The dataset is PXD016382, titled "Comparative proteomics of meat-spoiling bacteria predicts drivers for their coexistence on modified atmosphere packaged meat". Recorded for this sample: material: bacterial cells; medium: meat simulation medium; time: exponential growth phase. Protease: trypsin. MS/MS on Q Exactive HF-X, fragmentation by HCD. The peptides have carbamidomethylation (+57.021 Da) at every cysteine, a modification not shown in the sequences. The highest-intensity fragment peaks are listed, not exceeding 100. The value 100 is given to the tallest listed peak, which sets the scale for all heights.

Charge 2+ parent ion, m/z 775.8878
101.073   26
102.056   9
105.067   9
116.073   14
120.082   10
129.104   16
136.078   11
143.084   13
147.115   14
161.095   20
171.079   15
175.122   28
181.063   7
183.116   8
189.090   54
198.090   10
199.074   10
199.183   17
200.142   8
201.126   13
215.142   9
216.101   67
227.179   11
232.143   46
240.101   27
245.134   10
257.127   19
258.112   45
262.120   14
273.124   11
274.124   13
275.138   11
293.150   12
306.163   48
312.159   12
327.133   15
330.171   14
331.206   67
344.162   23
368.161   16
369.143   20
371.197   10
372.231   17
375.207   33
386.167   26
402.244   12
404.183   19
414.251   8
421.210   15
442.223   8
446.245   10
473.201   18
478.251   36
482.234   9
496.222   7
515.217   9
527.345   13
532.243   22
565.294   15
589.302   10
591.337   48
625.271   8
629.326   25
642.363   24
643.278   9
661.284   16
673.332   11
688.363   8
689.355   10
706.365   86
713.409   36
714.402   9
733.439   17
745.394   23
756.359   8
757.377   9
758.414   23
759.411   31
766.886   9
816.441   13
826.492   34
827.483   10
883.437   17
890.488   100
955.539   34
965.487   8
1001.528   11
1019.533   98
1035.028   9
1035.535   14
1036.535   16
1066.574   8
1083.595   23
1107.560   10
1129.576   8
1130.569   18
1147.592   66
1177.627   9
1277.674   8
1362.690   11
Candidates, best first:
- STSQQELADLM[Oxidation]VGR, probability 0.99
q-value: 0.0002
Protein: ABC transporter ATP-binding protein (RAK27_09340, A0AAW9K6I4)
Order not shown by the fragments: S1-T2, S3-Q4, L7-A8, M11-V12
Fragment matches: 101.073 -> imm. Q, 102.056 -> imm. E, 161.095 -> a2, 171.079 -> b2-H2O, 175.122 -> y1, 189.090 -> b2, 198.090 -> int(SQ-H2O), 216.101 -> int(SQ), 232.143 -> y2, 257.127 -> int(QQ), 258.112 -> b3-H2O, 344.162 -> int(SQQ), 371.197 -> int(QEL), 404.183 -> b4, 414.251 -> y4-CH4SO, 478.251 -> y4, 515.217 -> b5-NH3, 532.243 -> b5, 565.294 -> y10-H2O^2, 591.337 -> y5, 629.326 -> y11-H2O^2, 642.363 -> y6-CH4SO, 643.278 -> b6-H2O, 661.284 -> b6, 673.332 -> y12-NH3^2, 706.365 -> y6, 713.409 -> y7-CH4SO, 756.359 -> b7-H2O, 766.886 -> prec-H2O^2, 826.492 -> y8-CH4SO, 890.488 -> y8, 955.539 -> y9-CH4SO, 1001.528 -> y9-H2O, 1019.533 -> y9, 1083.595 -> y10-CH4SO, 1129.576 -> y10-H2O, 1130.569 -> y10-NH3, 1147.592 -> y10, 1362.690 -> y12